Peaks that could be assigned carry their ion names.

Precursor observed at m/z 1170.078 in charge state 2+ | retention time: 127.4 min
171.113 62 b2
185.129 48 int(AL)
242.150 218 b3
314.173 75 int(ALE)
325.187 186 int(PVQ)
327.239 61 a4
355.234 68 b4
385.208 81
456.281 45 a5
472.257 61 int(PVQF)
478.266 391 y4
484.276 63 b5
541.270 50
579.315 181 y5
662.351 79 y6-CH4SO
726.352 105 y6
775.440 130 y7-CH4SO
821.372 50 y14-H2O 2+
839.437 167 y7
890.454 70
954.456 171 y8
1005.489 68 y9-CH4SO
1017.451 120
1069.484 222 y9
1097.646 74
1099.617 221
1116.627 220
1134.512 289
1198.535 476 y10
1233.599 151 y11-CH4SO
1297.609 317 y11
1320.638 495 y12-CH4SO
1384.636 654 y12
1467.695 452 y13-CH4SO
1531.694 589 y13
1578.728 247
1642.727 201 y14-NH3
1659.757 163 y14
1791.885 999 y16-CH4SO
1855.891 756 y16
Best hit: AVALEPVQFSVEDDLM[+15.9949]TPSFK - 99%
Modifications: oxidation on M16 | Protein: Long-chain-fatty-acid--CoA ligase (CHLRE_13g566650v5, A0A2K3CZB0) | Protein's organism: Chlamydomonas reinhardtii | Neutral mass: 2338.141 Da

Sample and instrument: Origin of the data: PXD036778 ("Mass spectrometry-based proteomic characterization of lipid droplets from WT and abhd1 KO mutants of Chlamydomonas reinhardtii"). Species sampled: Chlamydomonas reinhardtii. Lipid droplets were isolated from nitrogen-starved Chlamydomonas reinhardtii wild type and two abhd1 insertional knockout mutants. Label-free proteomics compares the LD protein composition between the mutants and wild type, with three replicates each. Lipid droplets isolated by sucrose gradient flotation from French-press lysed N-starved cells, detergent and salt washed, trypsin digested, nanoLC-MS/MS on Q Exactive HF, label-free. Sample details: material: isolated lipid droplets; treatment: nitrogen starvation; genotype: wild type. Enzymatic digestion was performed using trypsin. Spectra from Q Exactive HF.